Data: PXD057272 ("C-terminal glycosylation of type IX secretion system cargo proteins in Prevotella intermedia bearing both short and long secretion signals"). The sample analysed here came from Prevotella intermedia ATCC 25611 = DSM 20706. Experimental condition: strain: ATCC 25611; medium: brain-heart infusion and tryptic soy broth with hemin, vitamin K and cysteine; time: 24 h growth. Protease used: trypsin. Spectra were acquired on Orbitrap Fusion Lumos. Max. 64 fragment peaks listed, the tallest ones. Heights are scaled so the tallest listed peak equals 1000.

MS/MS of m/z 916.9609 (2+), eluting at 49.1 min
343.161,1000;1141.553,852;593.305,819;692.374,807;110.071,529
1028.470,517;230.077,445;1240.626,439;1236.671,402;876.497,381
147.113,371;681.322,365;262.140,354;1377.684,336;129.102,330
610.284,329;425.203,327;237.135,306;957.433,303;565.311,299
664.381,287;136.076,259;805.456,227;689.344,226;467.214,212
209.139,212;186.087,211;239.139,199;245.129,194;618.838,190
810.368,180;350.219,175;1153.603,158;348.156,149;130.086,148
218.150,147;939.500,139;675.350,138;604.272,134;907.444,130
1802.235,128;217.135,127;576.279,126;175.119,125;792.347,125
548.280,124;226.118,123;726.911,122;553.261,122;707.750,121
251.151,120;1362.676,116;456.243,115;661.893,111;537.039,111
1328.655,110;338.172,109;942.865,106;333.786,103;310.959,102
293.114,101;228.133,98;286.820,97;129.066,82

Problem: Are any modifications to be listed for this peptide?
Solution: Modifications to report: none.

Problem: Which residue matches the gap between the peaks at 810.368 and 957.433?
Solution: A gap of 147.065 fits phenylalanine (F), residue mass 147.068.

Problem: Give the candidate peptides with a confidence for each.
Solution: NDLLHVIAFEAGQYDK [0.99]

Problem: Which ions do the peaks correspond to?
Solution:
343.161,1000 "b3";1141.553,852 "y10";593.305,819 "b5";692.374,807 "b6";110.071,529 "Imm-H"
1028.470,517 "y9";230.077,445 "b2";1240.626,439 "y11";1236.671,402 "?";876.497,381 "b8"
147.113,371 "y1";681.322,365 "y6";262.140,354 "y2";1377.684,336 "y12";129.102,330 "y1-H2O"
610.284,329 "y5";425.203,327 "y3";237.135,306 "internal HV";957.433,303 "y8";565.311,299 "a5"
664.381,287 "a6";136.076,259 "Imm-Y";805.456,227 "b7";689.344,226 "y12 2+";467.214,212 "?"
209.139,212 "internal HV-CO";186.087,211 "internal GQ";239.139,199 "?";245.129,194 "?";618.838,190 "?"
810.368,180 "y7";350.219,175 "internal LHV";1153.603,158 "?";348.156,149 "internal AFE";130.086,148 "y1-NH3"
218.150,147 "?";939.500,139 "?";675.350,138 "b6-NH3";604.272,134 "?";907.444,130 "?"
1802.235,128 "?";217.135,127 "?";576.279,126 "b5-NH3";175.119,125 "?";792.347,125 "y7-H2O"
548.280,124 "?";226.118,123 "?";726.911,122 "?";553.261,122 "y4";707.750,121 "?"
251.151,120 "internal LH";1362.676,116 "?";456.243,115 "b4";661.893,111 "?";537.039,111 "?"
1328.655,110 "?";338.172,109 "?";942.865,106 "?";333.786,103 "?";310.959,102 "?"
293.114,101 "?";228.133,98 "?";286.820,97 "?";129.066,82 "internal AG"

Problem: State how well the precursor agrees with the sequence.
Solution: The m/z should be 916.9625 in theory, so the error is -1.8 ppm.

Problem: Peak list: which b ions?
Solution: b2, b3, b4, b5, b6, b7 and b8.